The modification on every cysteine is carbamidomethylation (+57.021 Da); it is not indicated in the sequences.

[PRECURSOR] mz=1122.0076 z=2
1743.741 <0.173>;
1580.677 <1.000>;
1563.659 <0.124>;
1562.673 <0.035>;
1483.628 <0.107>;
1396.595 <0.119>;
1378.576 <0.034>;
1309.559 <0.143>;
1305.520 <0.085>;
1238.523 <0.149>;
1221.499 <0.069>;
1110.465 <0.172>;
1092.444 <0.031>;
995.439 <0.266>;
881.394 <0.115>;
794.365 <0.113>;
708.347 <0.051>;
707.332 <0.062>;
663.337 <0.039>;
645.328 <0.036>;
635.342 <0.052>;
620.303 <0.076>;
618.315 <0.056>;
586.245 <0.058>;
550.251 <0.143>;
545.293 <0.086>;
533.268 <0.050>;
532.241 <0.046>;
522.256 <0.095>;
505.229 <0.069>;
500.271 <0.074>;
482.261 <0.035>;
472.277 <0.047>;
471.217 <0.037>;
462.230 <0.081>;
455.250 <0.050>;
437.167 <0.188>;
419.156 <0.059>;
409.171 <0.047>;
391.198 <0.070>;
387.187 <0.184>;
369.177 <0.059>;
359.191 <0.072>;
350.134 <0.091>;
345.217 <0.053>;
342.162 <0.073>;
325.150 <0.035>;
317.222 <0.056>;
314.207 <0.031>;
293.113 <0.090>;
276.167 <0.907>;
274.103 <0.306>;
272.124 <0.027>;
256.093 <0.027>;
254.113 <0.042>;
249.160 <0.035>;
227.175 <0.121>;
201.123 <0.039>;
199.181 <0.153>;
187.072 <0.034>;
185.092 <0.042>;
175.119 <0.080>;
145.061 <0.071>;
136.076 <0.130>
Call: ILSGEYPSSAQDNSSSSAADTR (prob. 0.99)
Modifications: none; Formula: C90H143N27O40; Calculated mass: 2241.9986 Da; Bond coverage: 19 of 21; Order not shown by the fragments: G4-E5
Peaks accounted for:
| m/z | ion |
|---|---|
| 175.119 | y(1) +R |
| 276.167 | y(2) +T |
| 391.198 | y(3) +D |
| 462.230 | y(4) +A |
| 533.268 | y(5) +A |
| 620.303 | y(6) +S |
| 707.332 | y(7) +S |
| 794.365 | y(8) +S |
| 881.394 | y(9) +S |
| 995.439 | y(10) +N |
| 1110.465 | y(11) +D |
| 1238.523 | y(12) +Q |
| 1309.559 | y(13) +A |
| 1396.595 | y(14) +S |
| 1483.628 | y(15) +S |
| 1580.677 | y(16) +P |
| 1743.741 | y(17) +Y |
| 227.175 | b(2) +IL |
| 314.207 | b(3) +S |
| 500.271 | b(5) +GE |
| 663.337 | b(6) +Y |
| 1221.499 | y(12)-NH3 |
| 1378.576 | y(14)-H2O |
| 1562.673 | y(16)-H2O |
| 1563.659 | y(16)-NH3 |
| 482.261 | b(5)-H2O |
| 645.328 | b(6)-H2O |
| 199.181 | a(2) |
| 472.277 | a(5) |
| 635.342 | a(6) |
| 145.061 | SG internal |
| 185.092 | PS internal |
| 187.072 | GE internal |
| 201.123 | LS internal |
| 254.113 | PSS-H2O internal |
| 256.093 | SGE-H2O internal |
| 272.124 | PSS internal |
| 274.103 | SGE internal |
| 293.113 | EY internal |
| 350.134 | GEY internal |
| 387.187 | LSGE internal |
| 437.167 | SGEY internal |
| 471.217 | PSSAQ internal |
| 586.245 | PSSAQD internal |
| 136.076 | Imm-Y |

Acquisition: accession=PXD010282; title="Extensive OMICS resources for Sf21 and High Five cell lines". The study covers Spodoptera frugiperda and Trichoplusia ni. The sample: strain: Sf21; material: cells; extract: tryptic peptides, high pH reversed-phase prefractionated; method: MaxQuant Andromeda peak list, HCD FTMS. The digestion used trypsin. Where isotope peaks gave a fragment's charge, it was converted to its singly charged m/z.